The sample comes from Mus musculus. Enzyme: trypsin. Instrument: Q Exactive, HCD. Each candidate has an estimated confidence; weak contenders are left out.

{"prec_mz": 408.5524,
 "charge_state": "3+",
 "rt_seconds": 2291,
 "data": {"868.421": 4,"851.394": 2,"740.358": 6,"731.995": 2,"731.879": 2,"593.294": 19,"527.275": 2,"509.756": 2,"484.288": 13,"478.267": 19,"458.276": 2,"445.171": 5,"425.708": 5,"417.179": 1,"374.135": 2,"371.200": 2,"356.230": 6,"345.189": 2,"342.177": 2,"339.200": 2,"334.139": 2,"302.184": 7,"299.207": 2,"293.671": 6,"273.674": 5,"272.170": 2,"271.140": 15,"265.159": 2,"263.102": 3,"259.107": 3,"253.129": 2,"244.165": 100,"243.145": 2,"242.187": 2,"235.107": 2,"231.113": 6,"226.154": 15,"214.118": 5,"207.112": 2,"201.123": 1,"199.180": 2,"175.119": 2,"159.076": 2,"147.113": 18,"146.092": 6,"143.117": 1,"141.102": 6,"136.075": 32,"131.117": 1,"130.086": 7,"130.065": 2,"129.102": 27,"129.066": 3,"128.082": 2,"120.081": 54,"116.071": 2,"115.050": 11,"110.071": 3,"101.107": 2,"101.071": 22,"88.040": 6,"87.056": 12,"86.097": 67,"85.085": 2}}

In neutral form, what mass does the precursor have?
From (m/z − 1.00728) × 3 we get 1222.635 Da.

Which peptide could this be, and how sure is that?
1. LK(+114.04)QFDAYPK 0.99

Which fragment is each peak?
244.165: y2 | 86.097: Imm-L/I | 120.081: Imm-F | 136.075: Imm-Y | 129.102: y1-H2O | 101.071: Imm-Q | 478.267: y4 | 593.294: y5 | 147.113: y1 | 226.154: y2-H2O | 484.288: b3 | 130.086: y1-NH3 | 740.358: y6 | 356.230: b2 | 88.040: Imm-D | 425.708: y7-H2O++ | 868.421: y7 | 263.102: int. FD | 334.139: int. FDA | 207.112: int. AY-CO | 101.107: Imm-K | 235.107: int. AY | 339.200: b2-NH3 | 851.394: y7-NH3

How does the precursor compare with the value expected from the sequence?
The calculated m/z equals 408.5522; accordingly, the error equals +0.6 ppm.

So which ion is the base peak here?
Ion: y2. m/z: 244.165. Corresponds to the last 2 residues (PK), charge 1+.

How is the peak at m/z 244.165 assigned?
The identity of the m/z 244.165 peak is y2: the last 2 residues (PK), charge 1+.

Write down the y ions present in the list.
y1, y2, y4, y5, y6 and y7.